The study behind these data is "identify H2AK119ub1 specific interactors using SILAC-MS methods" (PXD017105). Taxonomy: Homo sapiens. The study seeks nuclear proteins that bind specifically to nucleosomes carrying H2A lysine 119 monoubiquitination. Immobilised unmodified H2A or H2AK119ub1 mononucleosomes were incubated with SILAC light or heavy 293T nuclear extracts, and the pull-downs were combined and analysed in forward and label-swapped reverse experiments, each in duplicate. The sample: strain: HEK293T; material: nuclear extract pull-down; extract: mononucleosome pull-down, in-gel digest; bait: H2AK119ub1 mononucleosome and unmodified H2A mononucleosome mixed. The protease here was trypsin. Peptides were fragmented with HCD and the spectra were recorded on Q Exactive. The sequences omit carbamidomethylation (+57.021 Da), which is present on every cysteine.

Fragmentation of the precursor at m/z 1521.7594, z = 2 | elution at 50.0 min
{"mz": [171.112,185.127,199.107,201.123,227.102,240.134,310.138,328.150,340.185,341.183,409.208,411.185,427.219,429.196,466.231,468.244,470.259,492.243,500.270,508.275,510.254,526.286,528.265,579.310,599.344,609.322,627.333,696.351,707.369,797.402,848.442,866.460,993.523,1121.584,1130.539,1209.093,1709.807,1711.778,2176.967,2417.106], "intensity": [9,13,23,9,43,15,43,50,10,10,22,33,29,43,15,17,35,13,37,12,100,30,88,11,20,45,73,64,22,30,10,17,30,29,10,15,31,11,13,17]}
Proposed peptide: TPETVVPAAPELQPSTSTDQPVTPEPTSR(+10) (prob. 90%)
Calculated mass: 3041.5069 Da
Precursor error: -0.9 ppm
Explained intensity: 86%
Bonds covered: 13 of 28
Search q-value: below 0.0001
Protein match: Mediator of DNA damage checkpoint protein 1 (MDC1, Q14676)
Taxon: Homo sapiens
Fragment matches:
- 171.112: a2+
- 185.127: y1+
- 199.107: b2+
- 201.123: int(TV)
- 227.102: int(PE)
- 240.134: int(PAA)
- 310.138: b3-H2O+
- 328.150: b3+
- 340.185: int(PEL)
- 411.185: b4-H2O+
- 427.219: int(PETV)
- 429.196: b4+
- 466.231: int(PAAPE)
- 468.244: int(PELQ)
- 470.259: y4+
- 500.270: a5+
- 510.254: b5-H2O+
- 526.286: int(PETVV)
- 528.265: b5+
- 579.310: int(PAAPEL)
- 609.322: b6-H2O+
- 627.333: b6+
- 696.351: y6+
- 797.402: y7+
- 848.442: b9-H2O+
- 866.460: b9+
- 993.523: y9+
- 1121.584: y10+
- 1709.807: y16+